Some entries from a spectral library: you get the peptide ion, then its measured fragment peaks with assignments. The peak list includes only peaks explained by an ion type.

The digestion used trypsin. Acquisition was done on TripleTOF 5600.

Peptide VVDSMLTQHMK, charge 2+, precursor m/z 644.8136
72.082	92	imm. V
88.039	9	imm. D
104.052	5	imm. M
110.071	16	imm. H
171.146	65	a2
199.140	21	b2
215.099	10	int VD
278.151	9	y2
314.154	6	y5-NH3 2+
314.171	17	b3
401.205	6	b4
415.214	35	y3
526.237	6	y4-NH3
543.269	9	y4
545.766	8	y9 2+
757.418	22	y6
888.433	9	y7
975.474	18	y8
1090.501	100	y9
1189.558	6	y10
ID confidence: 99%

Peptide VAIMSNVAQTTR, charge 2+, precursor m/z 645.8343
72.080	17	imm. V
86.096	63	imm. L/I
104.050	4	imm. M
143.117	11	a2
171.109	33	b2
185.125	5	int AI
217.136	13	int IM-CO
245.132	10	int IM
256.200	4	a3
276.162	7	y2
284.197	37	b3
377.217	17	y3
432.187	5	int MSNV
505.273	20	y4
560.790	4	y10 2+
576.302	68	y5
598.302	4	b6-H2O
675.384	10	y6
715.377	5	b7
789.432	15	y7
858.434	6	y8-H2O
859.451	4	y8-NH3
876.456	100	y8
990.440	5	y9-NH3
1007.510	38	y9
1120.569	7	y10
1191.590	8	y11
ID confidence: 99%

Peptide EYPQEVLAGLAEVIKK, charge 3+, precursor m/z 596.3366
70.068	23	imm. P
72.081	36	imm. V
86.096	76	imm. L/I
102.054	11	a1
129.102	19	y1-H2O
226.117	36	int PQ
265.112	67	a2
275.101	24	b2-H2O
275.215	17	y2
355.168	13	int PQE
388.294	10	y3
454.229	24	int PQEV
590.326	10	p-H2O 3+
616.412	14	y5
635.406	12	y12 2+
687.428	18	y6
746.343	10	b6
747.934	50	y14 2+
800.519	11	y7
857.556	25	y8
928.576	13	y9
1269.754	11	y12
1379.796	13	y13-H2O
1397.875	22	y13
1477.903	21	y14-NH3
1494.806	31	b14-H2O
1494.880	100	y14
ID confidence: 99%

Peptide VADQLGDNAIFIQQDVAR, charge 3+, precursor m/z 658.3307
72.082	14	imm. V
86.097	100	imm. L/I
101.071	8	imm. Q
120.080	42	imm. F
143.115	8	a2
171.110	11	b2
175.116	6	y1
233.168	16	int IF-CO
246.156	15	y2
261.158	13	int IF
299.177	6	int QLG
345.230	14	y3
414.197	8	b4
460.256	20	y4
527.291	9	b5
588.312	55	y5
589.325	7	y5 isotope
698.364	8	y6-H2O
699.330	13	b7
716.376	54	y6
829.455	57	y7
867.397	10	b9-NH3
884.411	9	b9
959.509	6	y8-NH3
976.520	59	y8
980.456	7	b10-NH3
997.503	16	b10
1089.569	6	y9
ID confidence: 99%

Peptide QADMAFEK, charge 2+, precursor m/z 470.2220
84.043	11	imm. E-H2O
84.082	12	imm. K-NH3
101.069	10	a1
102.052	7	imm. E
104.055	10	imm. M
120.079	10	imm. F
129.099	17	y1-H2O
130.082	12	y1-NH3
147.112	38	y1
183.072	11	b2-NH3
258.149	30	y2-H2O
276.159	34	y2
297.127	13	b3-H2O
298.102	8	b3-NH3
423.211	33	y3
428.168	12	b4-H2O
429.146	23	b4-NH3
461.206	47	p-H2O 2+
461.695	38	p-NH3 2+
494.256	100	y4
499.183	9	b5-H2O
500.179	14	b5-NH3
625.303	28	y5
646.256	12	b6-H2O
647.264	14	b6-NH3
740.337	26	y6
775.291	16	b7-H2O
ID confidence: 99%